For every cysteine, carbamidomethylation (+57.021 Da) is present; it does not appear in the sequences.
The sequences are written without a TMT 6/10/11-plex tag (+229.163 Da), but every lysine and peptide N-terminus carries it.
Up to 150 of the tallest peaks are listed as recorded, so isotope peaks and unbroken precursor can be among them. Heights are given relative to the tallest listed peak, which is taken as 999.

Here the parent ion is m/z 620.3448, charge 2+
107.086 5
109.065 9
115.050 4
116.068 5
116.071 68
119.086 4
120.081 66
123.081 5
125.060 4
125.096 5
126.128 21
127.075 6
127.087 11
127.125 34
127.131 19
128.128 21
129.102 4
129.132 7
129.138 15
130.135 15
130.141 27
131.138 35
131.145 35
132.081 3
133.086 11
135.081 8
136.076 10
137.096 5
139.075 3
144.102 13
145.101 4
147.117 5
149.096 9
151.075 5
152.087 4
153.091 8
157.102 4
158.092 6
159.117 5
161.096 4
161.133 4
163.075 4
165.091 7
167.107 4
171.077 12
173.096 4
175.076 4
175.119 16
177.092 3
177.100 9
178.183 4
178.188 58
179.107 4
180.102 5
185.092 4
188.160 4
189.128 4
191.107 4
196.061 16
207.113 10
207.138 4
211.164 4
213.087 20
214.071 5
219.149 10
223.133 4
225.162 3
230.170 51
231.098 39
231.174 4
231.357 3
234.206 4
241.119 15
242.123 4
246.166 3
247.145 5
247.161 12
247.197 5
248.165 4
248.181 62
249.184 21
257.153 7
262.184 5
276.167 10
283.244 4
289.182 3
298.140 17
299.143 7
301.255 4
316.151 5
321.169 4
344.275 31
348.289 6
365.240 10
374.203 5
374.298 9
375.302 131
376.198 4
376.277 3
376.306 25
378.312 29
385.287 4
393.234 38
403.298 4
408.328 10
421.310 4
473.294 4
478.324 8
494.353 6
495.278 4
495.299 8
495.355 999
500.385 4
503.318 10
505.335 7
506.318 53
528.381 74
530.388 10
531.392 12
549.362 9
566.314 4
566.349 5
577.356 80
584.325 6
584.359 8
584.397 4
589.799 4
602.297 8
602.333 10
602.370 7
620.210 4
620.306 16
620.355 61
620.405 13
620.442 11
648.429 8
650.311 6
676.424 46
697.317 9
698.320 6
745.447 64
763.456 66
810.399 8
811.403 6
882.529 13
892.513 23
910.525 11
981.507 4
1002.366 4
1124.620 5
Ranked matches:
1. YIAVSFVDP (confidence 99%)
Elemental formula: C57[13C]4H91N10[15N]O16
Precursor mass error: +0.1 ppm
Bonds covered: 8 of 8
From protein: Procollagen-lysine,2-oxoglutarate 5-dioxygenase 1 (PLOD1, Q02809)
Protein positions: 719-727
Peak assignments:
- b(3), 577.36
- y(1), 116.07
- b(5), 763.46
- imm(F), 120.08
- b(5)-H2O, 745.45
- b(2), 506.32
- tag ion, 230.17
- b(4), 676.42
- y(2), 231.10
- b(1), 393.23
- tag reporter, 131.14
- tag reporter, 131.15
- tag reporter, 127.13
- tag reporter, 130.14
- b(6)-H2O, 892.51
- tag reporter, 128.13
- tag reporter, 126.13
- y(2)-H2O, 213.09
- tag reporter, 127.13
- tag reporter, 130.14
- tag reporter, 129.14
- a(6), 882.53
- b(6), 910.53
- a(1), 365.24
- imm(Y), 136.08
- a(3), 549.36
- a(4), 648.43
- a(2), 478.32
- tag reporter, 129.13
- b(8), 1124.62
- tag ion M+1, 231.17

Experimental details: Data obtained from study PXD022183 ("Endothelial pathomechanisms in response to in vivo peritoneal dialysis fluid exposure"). Species: Homo sapiens. The proteins underwent trypsin digestion. For these measurements the instrument was Q Exactive and fragmentation was done by HCD.